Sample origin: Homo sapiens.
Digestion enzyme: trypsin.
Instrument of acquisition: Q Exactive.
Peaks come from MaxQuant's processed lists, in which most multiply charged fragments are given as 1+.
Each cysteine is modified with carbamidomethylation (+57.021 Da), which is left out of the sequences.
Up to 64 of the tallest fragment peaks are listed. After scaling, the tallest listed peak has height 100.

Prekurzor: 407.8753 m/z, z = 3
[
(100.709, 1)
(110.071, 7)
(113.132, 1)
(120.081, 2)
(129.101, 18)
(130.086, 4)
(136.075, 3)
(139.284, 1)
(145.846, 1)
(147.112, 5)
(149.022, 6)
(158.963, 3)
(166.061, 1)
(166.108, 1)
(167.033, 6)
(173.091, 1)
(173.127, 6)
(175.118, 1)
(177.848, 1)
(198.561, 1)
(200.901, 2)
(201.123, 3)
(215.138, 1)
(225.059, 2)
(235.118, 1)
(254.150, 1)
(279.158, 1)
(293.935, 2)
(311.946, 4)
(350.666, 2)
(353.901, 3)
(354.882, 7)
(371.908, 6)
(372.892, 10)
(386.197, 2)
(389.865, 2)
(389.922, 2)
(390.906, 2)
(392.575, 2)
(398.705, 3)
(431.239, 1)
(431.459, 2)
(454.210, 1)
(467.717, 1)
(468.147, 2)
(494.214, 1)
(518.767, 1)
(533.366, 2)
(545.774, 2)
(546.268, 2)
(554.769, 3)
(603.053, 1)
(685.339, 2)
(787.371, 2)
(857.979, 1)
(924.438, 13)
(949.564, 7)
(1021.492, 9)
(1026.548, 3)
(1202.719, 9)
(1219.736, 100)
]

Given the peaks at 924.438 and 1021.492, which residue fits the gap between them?
The match is proline (P): gap 97.054, residue mass 97.053.

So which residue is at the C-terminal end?
That is lysine (K).

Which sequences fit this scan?
1) ISPHNNQHFK, probability 99%

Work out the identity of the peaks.
110.071 = immonium H; 120.081 = immonium F; 129.101 = y(1)-H2O+; 130.086 = y(1)-NH3+; 147.112 = y(1)+; 173.127 = a(2)+; 201.123 = b(2)+; 431.239 = y(3)+; 454.210 = y(7)-NH3++; 554.769 = y(9)++; 787.371 = y(6)+; 924.438 = y(7)+; 1021.492 = y(8)+

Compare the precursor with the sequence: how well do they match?
m/z (calc) = 407.8756; error = -0.8 ppm.

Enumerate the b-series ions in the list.
b2.